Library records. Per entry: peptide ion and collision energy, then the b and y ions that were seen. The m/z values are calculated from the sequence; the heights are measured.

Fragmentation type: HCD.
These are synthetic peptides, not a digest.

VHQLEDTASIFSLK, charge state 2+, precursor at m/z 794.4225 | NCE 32
147.11 10 y1
237.13 100 b2
260.20 9 y2
347.23 15 y3
365.19 52 b3
478.28 6 b4
491.24 3 b9++
494.30 20 y4
607.38 6 y5
694.41 8 y6
722.35 4 b6
744.89 37 y13++
765.45 7 y7
823.39 4 b7
866.50 10 y8
894.43 3 b8
981.53 17 y9
1110.57 27 y10
1223.65 38 y11
1351.71 39 y12

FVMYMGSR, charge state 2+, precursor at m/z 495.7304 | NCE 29
175.12 4 y1
247.14 27 b2
262.15 1 y2
307.14 1 y5++
319.17 7 y3
372.66 1 y6++
378.18 3 b3
450.21 19 y4
541.25 1 b4
613.28 37 y5
744.32 100 y6
843.39 9 y7

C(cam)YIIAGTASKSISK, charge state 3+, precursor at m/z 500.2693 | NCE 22
147.11 13 y1
234.14 3 y2
324.10 27 b2
411.24 3 y8++
437.19 12 b3
439.75 8 y9++
475.27 31 y10++
531.81 72 y11++
588.35 100 y12++
621.31 5 b5
669.89 16 y13++
676.85 4 b13++
678.33 3 b6
949.53 5 y10

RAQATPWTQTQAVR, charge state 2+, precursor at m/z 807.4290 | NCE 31
175.12 100 y1
228.15 4 b2
274.19 6 y2
345.22 6 y3
356.20 7 b3
427.24 11 b4
473.28 13 y4
528.29 60 b5
571.29 6 b10++
574.33 3 y5
670.84 23 b12++
702.39 4 y6
803.44 12 y7
912.47 20 b8
989.52 6 y8
1040.53 18 b9
1086.57 51 y9
1141.57 14 b10
1187.62 17 y10
1269.63 14 b11
1340.67 7 b12
1386.71 6 y12
1439.74 38 b13
1457.75 21 y13

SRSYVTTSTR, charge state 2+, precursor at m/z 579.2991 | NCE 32
175.12 49 y1
244.14 20 b2
363.20 9 y3
464.25 16 y4
494.24 9 b4
565.29 59 y5
593.30 10 b5
664.36 37 y6
694.35 12 b6
795.40 18 b7
827.43 34 y7
882.43 21 b8
914.46 100 y8
983.48 19 b9